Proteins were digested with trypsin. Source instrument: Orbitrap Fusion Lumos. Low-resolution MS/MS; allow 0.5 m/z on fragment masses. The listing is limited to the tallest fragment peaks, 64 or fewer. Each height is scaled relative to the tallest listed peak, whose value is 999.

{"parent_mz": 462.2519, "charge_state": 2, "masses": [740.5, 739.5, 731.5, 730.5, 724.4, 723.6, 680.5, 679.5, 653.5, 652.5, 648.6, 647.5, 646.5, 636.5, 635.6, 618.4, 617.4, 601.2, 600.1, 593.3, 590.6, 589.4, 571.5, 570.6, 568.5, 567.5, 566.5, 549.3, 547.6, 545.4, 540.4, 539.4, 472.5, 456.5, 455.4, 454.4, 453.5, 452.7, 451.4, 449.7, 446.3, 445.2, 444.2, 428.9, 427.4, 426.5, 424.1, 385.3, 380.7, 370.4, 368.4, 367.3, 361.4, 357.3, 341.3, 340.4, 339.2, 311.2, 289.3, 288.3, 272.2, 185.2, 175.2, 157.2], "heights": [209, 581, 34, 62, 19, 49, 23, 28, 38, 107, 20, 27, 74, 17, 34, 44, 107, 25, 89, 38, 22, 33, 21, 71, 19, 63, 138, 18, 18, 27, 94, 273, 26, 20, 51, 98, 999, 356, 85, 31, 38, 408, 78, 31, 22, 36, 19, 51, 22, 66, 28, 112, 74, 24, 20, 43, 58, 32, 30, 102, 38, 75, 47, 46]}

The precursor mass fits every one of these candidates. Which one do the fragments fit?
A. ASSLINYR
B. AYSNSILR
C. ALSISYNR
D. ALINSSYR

Option C: ALSISYNR. Matched fragment ions of the b and y series: 5 for A, 4 for B, 13 for C and 5 for D.

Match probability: 0.99
Peak assignments: 175.2 [y1] | 185.2 [b2] | 289.3 [y2] | 367.3 [b4-H2O] | 368.4 [b4-H2O isotope] | 385.3 [b4] | 453.5 [precursor-H2O++] | 472.5 [b5] | 539.4 [y4] | 540.4 [y4 isotope] | 617.4 [b6-H2O] | 618.4 [b6-H2O isotope] | 652.5 [y5] | 653.5 [y5 isotope] | 739.5 [y6] | 740.5 [y6 isotope]